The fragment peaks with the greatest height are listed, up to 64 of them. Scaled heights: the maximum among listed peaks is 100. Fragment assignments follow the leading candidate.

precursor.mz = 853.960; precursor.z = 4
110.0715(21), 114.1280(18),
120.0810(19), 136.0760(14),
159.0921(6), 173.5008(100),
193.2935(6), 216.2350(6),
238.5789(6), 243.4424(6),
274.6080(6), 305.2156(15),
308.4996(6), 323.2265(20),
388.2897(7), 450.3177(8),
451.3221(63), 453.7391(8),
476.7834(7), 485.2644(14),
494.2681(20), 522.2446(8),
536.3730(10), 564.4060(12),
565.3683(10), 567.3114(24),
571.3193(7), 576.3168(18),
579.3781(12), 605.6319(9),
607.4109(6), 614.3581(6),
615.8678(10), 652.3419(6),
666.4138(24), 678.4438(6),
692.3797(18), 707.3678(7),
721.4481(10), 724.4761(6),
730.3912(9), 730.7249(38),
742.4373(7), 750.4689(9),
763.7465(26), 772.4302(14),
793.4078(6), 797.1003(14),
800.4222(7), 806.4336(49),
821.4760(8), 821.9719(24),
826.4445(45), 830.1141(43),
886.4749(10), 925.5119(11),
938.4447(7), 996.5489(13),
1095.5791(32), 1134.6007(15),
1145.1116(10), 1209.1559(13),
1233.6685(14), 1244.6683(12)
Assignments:
y1 +K[+304.2071]: 451.3221
y2 +Q: 579.3781
y3 +S: 666.4138
y4 +C[+57.0215]: 826.4445
y5 +V: 925.5119
y6 +A: 996.5489
b13³⁺: 692.3797
b14²⁺ +D: 1095.5791
b14³⁺: 730.7249
b15²⁺ +V: 1145.1116
b15³⁺: 763.7465
b16²⁺ +Q: 1209.1559
b16³⁺: 806.4336
b17²⁺ +A: 1244.6683
b17³⁺: 830.1141
H immonium: 110.0715
F immonium: 120.0810
tag ion: 305.2156
Interpretation: [+304.2071]-C[+57.0215]K[+304.2071]PVN[-17.0265]TFVHESLADVQAVC[+57.0215]SQK[+304.2071]
P(correct): 30%
Neutral mass: 3411.811 Da

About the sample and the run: The sample derives from Mus musculus. The protease here was trypsin. Mass spectrometer Orbitrap Fusion, fragmentation HCD.